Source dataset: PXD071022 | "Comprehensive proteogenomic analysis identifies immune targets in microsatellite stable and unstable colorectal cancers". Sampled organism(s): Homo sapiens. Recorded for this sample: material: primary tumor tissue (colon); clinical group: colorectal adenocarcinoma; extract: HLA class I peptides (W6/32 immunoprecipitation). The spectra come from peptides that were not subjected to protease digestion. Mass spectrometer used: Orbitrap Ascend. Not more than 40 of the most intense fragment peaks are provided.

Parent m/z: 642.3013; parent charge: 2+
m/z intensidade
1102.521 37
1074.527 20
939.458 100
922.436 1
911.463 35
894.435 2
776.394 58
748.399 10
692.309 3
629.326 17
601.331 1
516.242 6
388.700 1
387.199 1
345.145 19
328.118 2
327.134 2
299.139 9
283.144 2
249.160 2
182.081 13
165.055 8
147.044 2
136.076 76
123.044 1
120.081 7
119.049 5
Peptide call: RTEEIFYYY [near certain, 99%]
PTMs: none
Theoretical neutral mass: 1282.5870 Da
Mass error: +0.8 ppm
Peak assignments: 120.081 is imm(F), 136.076 is imm(Y), 182.081 is y1+, 327.134 is y2-H2O+, 345.145 is y2+, 387.199 is b3+, 388.700 is b6++, 516.242 is b4+, 601.331 is a5+, 629.326 is b5+, 748.399 is a6+, 776.394 is b6+, 911.463 is a7+, 922.436 is b7-NH3+, 939.458 is b7+, 1074.527 is a8+, 1102.521 is b8+